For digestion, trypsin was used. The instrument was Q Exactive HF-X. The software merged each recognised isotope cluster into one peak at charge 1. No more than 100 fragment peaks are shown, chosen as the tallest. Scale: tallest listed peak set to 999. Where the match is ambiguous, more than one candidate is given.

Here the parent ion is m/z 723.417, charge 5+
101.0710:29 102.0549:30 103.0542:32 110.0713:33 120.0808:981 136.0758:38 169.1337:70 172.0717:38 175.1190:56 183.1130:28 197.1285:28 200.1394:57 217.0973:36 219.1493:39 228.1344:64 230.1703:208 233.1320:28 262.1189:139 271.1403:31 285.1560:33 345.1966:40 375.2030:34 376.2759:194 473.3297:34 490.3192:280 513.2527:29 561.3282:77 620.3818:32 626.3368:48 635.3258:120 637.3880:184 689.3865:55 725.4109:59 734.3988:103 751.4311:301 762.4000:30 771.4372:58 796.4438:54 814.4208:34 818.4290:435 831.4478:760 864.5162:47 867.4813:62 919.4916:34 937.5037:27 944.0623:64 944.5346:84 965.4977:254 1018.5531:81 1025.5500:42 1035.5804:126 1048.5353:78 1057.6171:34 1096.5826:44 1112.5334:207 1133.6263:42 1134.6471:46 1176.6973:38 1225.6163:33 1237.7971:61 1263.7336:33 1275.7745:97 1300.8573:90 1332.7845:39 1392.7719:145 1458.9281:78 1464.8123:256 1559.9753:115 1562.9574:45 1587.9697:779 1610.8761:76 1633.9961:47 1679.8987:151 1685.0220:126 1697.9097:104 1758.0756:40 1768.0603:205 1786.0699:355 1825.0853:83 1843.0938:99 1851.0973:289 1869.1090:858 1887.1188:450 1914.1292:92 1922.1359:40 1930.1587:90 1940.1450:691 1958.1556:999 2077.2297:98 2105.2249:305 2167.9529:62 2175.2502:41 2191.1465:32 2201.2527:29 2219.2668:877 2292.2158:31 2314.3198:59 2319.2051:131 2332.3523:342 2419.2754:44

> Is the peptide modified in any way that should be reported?
Yes; a TMT 6/10/11-plex tag on the N-terminus, a TMT 6/10/11-plex tag on K1, a TMT 6/10/11-plex tag on K3 and a TMT 6/10/11-plex tag on K24.

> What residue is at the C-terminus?
It is lysine (K).

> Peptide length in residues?
24 residues long.

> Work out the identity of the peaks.
mz,ion
376.28,y1 +K[TMT6plex]
490.32,y2 +N
637.39,y3 +F
751.43,y4 +N
864.52,y5 +L
1035.58,y7 +GN
1134.65,y8 +V
1300.86,b5
1458.93,b7 +GT
1587.97,b8 +E
1685.02,b9 +P
1786.07,b10 +T
1887.12,b11 +T
944.06,b11(2+)
1958.16,b12 +A
2105.22,b13 +F
2219.27,b14 +N
2332.35,b15 +L
734.40,y4-17
1018.55,y7-17
689.39,y10-17(2+)
1768.06,b10-18
1869.11,b11-18
1940.15,b12-18
2201.25,b14-18
1610.88,b23-17(2+)
1559.98,a8
1758.08,a10
1930.16,a12
2077.23,a13
172.07,internal-GN
200.14,internal-NL-28
228.13,internal-NL
262.12,internal-FN
271.14,internal-VGN
285.16,internal-GNL
375.20,internal-FNL
101.07,Imm-Q
102.05,Imm-E
120.08,Imm-F
230.17,whole tag

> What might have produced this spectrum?
[TMT6plex]-K[TMT6plex]QK[TMT6plex]VEGTEPTTAFNLFVGNLNFNK[TMT6plex]
Match confidence: confident
Other candidates: none in contention

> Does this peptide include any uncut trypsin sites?
It contains 2, located after K1 and K3.

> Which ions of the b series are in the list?
b5, b7, b8, b9, b10, b11, b12, b13, b14 and b15.

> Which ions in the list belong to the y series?
y1, y2, y3, y4, y5, y7 and y8.

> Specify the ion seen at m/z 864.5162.
The peak at m/z 864.5162 belongs to y5, i.e. the last 5 residues (LNFNK), charge 1+.